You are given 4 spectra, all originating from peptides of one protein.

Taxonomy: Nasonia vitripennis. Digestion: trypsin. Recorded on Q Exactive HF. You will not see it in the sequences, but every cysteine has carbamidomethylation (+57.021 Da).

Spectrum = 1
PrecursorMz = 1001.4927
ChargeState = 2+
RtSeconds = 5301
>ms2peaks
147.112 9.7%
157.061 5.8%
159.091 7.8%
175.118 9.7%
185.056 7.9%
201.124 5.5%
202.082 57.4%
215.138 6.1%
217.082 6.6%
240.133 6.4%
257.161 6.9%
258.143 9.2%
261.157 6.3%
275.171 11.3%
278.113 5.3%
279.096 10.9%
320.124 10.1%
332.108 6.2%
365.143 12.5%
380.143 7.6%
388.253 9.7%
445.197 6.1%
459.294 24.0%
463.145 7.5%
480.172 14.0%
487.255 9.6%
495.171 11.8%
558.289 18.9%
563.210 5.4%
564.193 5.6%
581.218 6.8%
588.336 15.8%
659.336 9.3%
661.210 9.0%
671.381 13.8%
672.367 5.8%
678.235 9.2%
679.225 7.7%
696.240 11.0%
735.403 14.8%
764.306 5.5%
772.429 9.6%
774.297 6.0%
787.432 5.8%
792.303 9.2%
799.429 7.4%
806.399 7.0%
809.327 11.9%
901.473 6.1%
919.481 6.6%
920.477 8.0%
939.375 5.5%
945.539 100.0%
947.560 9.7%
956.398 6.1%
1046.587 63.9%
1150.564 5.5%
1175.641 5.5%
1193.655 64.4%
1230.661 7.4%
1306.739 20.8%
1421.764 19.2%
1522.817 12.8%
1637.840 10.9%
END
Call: SNYDTDLFTPLFEAIQK
Reliability: near certain
Fragment ions:
147.112: y1
185.056: b2-NH3
202.082: b2
217.082: int. DT
257.161: y2-H2O
258.143: y2-NH3
261.157: int. LF
275.171: y2
278.113: int. NY
279.096: int. YD
332.108: int. DTD
365.143: b3
380.143: int. YDT
388.253: y3
459.294: y4
463.145: b4-NH3
480.172: b4
487.255: int. PLFE
495.171: int. YDTD
558.289: int. PLFEA
563.210: b5-H2O
564.193: b5-NH3
581.218: b5
588.336: y5
678.235: b6-H2O
679.225: b6-NH3
696.240: b6
735.403: y6
792.303: b7-NH3
809.327: b7
939.375: b8-NH3
945.539: y8
956.398: b8
1046.587: y9
1175.641: y10-H2O
1193.655: y10
1306.739: y11
1421.764: y12
1522.817: y13
1637.840: y14

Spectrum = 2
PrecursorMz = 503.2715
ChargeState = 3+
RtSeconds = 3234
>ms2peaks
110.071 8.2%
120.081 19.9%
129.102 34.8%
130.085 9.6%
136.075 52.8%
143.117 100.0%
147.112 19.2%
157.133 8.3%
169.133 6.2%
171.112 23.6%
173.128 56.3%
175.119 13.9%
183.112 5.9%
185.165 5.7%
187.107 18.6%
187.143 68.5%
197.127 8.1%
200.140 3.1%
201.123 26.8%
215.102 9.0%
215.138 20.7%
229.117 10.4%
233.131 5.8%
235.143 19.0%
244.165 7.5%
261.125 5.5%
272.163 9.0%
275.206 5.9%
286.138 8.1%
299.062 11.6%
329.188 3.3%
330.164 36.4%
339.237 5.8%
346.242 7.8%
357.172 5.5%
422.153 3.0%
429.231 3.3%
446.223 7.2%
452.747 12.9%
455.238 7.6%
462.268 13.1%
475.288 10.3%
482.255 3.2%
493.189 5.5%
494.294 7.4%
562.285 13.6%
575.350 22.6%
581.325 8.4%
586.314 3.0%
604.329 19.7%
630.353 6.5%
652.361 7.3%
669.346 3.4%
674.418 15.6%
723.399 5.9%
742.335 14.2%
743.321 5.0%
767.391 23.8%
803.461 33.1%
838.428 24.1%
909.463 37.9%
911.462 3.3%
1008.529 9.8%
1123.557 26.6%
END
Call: GLTIDVAAYEEAKK
Reliability: near certain
Fragment ions:
129.102: y1-H2O
130.085: y1-NH3
136.075: Imm-Y
143.117: a2
147.112: y1
171.112: b2
187.107: int. DV-CO
187.143: int. LT-CO
197.127: int. LT-H2O
200.140: int. AK
201.123: int. ID-CO
215.102: int. DV
215.138: int. LT
229.117: int. ID
244.165: a3
272.163: b3
275.206: y2
286.138: int. DVA
330.164: int. TID
346.242: y3
422.153: int. YEE
429.231: int. TIDV
455.238: y8++
475.288: y4
482.255: b5-H2O
493.189: int. AYEE
562.285: y10++
581.325: b6-H2O
586.314: y5-H2O
604.329: y5
652.361: b7-H2O
669.346: y12++
723.399: b8-H2O
767.391: y6
838.428: y7
909.463: y8
1008.529: y9
1123.557: y10

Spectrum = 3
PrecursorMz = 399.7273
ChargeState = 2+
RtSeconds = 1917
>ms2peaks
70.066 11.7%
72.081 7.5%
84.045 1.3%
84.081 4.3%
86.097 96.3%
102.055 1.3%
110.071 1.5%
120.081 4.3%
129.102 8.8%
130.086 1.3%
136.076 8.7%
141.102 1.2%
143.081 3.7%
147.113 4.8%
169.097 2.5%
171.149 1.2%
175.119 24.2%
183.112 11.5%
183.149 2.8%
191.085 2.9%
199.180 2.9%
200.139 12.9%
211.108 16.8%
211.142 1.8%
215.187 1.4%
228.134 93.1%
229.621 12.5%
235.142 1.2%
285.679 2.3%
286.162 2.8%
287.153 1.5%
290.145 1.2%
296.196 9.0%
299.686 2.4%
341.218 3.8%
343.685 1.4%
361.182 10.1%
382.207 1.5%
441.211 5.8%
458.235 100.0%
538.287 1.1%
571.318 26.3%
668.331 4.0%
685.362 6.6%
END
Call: LNLPADR
Reliability: near certain
Fragment ions:
70.066: Imm-P
86.097: Imm-L/I
141.102: int. PA-CO
169.097: int. PA
175.119: y1
183.149: int. LP-CO
200.139: a2
211.108: b2-NH3
211.142: int. LP
228.134: b2
229.621: y4++
286.162: y5++
290.145: y2
341.218: b3
361.182: y3
441.211: y4-NH3
458.235: y4
571.318: y5
668.331: y6-NH3
685.362: y6

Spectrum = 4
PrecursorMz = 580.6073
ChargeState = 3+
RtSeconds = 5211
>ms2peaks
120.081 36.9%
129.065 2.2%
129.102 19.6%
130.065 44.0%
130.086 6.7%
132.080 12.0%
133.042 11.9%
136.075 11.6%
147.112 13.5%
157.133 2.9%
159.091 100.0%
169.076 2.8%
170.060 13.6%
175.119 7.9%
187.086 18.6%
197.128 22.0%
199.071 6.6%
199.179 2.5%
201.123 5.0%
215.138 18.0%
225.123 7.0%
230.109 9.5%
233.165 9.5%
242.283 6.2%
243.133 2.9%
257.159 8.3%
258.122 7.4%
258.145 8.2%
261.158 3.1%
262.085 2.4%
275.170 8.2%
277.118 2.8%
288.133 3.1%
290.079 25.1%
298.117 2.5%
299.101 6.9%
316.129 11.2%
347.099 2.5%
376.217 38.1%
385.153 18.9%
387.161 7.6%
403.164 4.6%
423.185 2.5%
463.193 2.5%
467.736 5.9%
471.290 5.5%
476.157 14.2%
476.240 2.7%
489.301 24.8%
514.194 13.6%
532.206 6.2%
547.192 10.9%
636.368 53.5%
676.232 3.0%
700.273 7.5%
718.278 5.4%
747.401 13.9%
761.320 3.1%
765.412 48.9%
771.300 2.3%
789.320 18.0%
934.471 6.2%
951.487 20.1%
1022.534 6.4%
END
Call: EICEWAWEFLTQK
Reliability: near certain
Fragment ions:
120.081: Imm-F
129.102: y1-H2O
130.086: y1-NH3
133.042: Imm-C(cam)
147.112: y1
159.091: Imm-W
215.138: a2
225.123: b2-H2O
233.165: int. FL-CO
243.133: b2
257.159: y2-H2O
258.122: int. WA
258.145: y2-NH3
261.158: int. FL
262.085: int. CE-CO
275.170: y2
277.118: int. EF
288.133: int. EW-CO
290.079: int. CE
298.117: int. EW-H2O
316.129: int. EW
376.217: y3
385.153: b3-H2O
403.164: b3
463.193: int. WEF
467.736: y7-NH3++
471.290: y4-H2O
476.157: int. CEW
489.301: y4
514.194: b4-H2O
532.206: b4
547.192: int. CEWA
636.368: y5
700.273: b5-H2O
718.278: b5
747.401: y6-H2O
765.412: y6
789.320: b6
934.471: y7-NH3
951.487: y7
1022.534: y8

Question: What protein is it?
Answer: Alanine--tRNA ligase (A0A7M7QGL2).

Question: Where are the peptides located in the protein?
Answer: EICEWAWEFLTQK (112-124), LNLPADR (125-131), SNYDTDLFTPLFEAIQK (255-271), GLTIDVAAYEEAKK (432-445).

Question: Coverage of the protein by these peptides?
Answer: The coverage comes to 51 of 1180 residues, or 4%.